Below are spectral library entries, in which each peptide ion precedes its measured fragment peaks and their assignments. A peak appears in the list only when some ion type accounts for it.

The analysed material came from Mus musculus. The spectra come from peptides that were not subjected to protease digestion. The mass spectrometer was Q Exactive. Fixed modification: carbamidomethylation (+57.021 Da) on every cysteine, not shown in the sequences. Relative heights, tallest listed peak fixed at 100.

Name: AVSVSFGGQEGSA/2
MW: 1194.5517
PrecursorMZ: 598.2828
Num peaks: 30
101.07 13 imm(Q)
102.05 16 imm(E)
120.08 67 imm(F)
143.12 100 a2
145.06 26 int. GS
159.08 14 y2-H2O
159.11 25 int. VS-CO
171.11 83 b2
177.09 49 y2
187.11 28 int. VS
216.10 13 y3-H2O
235.11 9 int. SF
240.13 60 b3-H2O
243.11 18 int. GGQ
258.14 42 b3
274.14 11 int. SVS
315.13 9 int. GQE
339.20 40 b4-H2O
345.14 8 y4-H2O
363.15 14 y4
372.15 20 int. GGQE
390.18 10 int. FGGQ
426.23 9 b5-H2O
573.30 8 b6-H2O
587.23 18 y7-H2O
605.25 14 y7
752.31 9 y8
821.33 20 y9-H2O
839.35 9 y9
1195.55 58 precursor
Match confidence: 99%